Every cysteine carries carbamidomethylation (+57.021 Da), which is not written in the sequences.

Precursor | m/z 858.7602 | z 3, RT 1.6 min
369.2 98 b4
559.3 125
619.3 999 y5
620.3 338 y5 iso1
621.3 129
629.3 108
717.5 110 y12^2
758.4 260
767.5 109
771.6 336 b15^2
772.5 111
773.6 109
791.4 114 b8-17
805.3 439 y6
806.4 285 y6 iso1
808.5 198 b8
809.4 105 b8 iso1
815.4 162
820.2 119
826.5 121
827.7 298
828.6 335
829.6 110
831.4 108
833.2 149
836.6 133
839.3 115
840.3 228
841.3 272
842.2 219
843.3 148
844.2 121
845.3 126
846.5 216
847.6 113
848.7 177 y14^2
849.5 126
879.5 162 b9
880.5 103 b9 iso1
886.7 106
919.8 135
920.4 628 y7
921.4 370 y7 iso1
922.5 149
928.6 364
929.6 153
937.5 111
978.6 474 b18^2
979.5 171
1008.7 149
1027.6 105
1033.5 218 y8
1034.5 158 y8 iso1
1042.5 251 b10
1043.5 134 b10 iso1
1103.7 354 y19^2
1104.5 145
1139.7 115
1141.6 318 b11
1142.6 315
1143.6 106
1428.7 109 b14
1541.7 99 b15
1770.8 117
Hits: {"LAIAPENVAYVGDDLIDWPVM[+15.9949]EK": 0.90}
Mods: oxidation on M21; Formula: C117H180N26O37S; Matched intensity: 51%; Bonds covered: 10 of 22; Neutral mass: 2573.259 Da; Residues whose order the peaks leave open: L1-A4, P5-V8, G12-D14, P19-K23

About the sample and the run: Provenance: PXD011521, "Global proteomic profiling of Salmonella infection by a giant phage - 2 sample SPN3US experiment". Proteins were subjected to digestion with trypsin. Tandem mass spectra were obtained on LTQ Orbitrap Velos. Fragment masses are of low resolution, good to about 0.5 m/z.